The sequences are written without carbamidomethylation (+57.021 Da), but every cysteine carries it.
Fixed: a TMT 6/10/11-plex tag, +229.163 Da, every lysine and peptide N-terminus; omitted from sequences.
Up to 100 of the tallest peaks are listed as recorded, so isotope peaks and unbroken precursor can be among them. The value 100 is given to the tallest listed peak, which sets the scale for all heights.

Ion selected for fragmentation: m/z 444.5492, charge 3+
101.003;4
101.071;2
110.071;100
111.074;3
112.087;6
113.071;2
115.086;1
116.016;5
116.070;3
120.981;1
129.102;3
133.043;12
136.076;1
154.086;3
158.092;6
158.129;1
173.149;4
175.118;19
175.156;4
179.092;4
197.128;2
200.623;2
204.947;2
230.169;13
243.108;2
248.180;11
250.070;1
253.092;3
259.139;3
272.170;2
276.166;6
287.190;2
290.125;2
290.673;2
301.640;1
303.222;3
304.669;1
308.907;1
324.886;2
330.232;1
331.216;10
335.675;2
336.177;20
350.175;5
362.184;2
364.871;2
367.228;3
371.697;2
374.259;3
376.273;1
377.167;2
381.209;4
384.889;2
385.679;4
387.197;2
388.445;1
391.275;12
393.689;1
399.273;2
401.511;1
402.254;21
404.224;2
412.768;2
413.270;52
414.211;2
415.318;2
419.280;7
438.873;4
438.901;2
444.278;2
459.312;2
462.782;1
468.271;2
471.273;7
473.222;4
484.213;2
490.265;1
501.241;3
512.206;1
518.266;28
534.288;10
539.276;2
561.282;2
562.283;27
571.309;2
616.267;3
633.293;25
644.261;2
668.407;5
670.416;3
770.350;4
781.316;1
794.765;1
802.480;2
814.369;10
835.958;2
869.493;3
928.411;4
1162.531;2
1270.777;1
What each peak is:
mz,ion
175.118,y1
276.166,y2
404.224,y3
518.266,y4
633.293,y5
770.350,y6
385.679,y6(2+)
331.216,b1
402.254,b2
562.283,b3
350.175,b4(2+)
814.369,b5
928.411,b6
158.092,y1-NH3
259.139,y2-NH3
387.197,y3-NH3
501.241,y4-NH3
616.267,y5-NH3
377.167,y6-NH3(2+)
303.222,a1
374.259,a2
534.288,a3
438.873,precursor-NH3(3+)
243.108,internal-NQ
253.092,internal-HD
101.071,Imm-Q
110.071,Imm-H
112.087,Imm-R-NH3
133.043,Imm-C(cam)
230.169,tag ion
111.074,Imm-H M+1
ID: TACHDNQTR
Match confidence: 0.99
Theoretical neutral mass: 1330.6251 Da
Mass error: +0.5 ppm
Explained intensity: 59%
Cleavages seen: 8 of 8
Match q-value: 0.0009
Protein: Lethal giant larvae homologue 2 domain-containing protein (NEMVEDRAFT_v1g85009, A7RKR7)
Location: 72-80
Taxon: Nematostella vectensis
Neutral mass: 1330.626 Da
Stretches of unproven order: none

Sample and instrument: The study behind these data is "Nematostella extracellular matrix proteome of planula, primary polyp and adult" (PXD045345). Material from Nematostella vectensis was analysed. Sample conditions: material: decellularized mesoglea (extracellular matrix). Proteins were cut into peptides with trypsin. The instrument used was Q Exactive.